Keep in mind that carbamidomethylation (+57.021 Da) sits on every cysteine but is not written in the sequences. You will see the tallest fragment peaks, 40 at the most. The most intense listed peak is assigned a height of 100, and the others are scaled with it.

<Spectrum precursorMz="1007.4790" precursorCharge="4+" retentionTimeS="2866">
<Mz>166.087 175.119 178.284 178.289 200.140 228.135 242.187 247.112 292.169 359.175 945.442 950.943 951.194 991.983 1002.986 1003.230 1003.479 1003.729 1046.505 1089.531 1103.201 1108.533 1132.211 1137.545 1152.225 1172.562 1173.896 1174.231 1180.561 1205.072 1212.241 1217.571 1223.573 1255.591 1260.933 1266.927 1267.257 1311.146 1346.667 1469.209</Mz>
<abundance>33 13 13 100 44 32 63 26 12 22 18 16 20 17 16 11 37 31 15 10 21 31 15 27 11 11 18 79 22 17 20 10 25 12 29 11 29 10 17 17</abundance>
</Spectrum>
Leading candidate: NLMEESGETVNMAVLDQSDHEAIIIDQVQCTHLMR, 0.90
Monoisotopic mass: 4025.8591 Da | Error: +6.9 ppm | Matched intensity: 37% | Backbone bonds with an ion: 14 of 34 | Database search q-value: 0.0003 | Protein: Transcriptional repressor IclR (iclR, P16528) | Position in protein: 111-145
Ion assignments: 175.119 y1, 200.140 a2, 228.135 b2, 359.175 b3, 945.442 y7, 1046.505 y27 3+, 1089.531 y28 3+, 1108.533 y29 3+, 1137.545 y30 3+, 1172.562 y9, 1180.561 y31 3+, 1205.072 y20 2+, 1223.573 y32 3+, 1267.257 y33 3+, 1311.146 y22 2+, 1346.667 y23 2+, 1469.209 y25 2+

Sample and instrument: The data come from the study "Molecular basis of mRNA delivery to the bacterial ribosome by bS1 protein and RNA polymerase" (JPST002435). Organism(s): Escherichia coli. Recorded for this sample: fraction: peptide SEC fraction 5. Protein cleavage by trypsin. Acquisition: HCD on Orbitrap Fusion Lumos.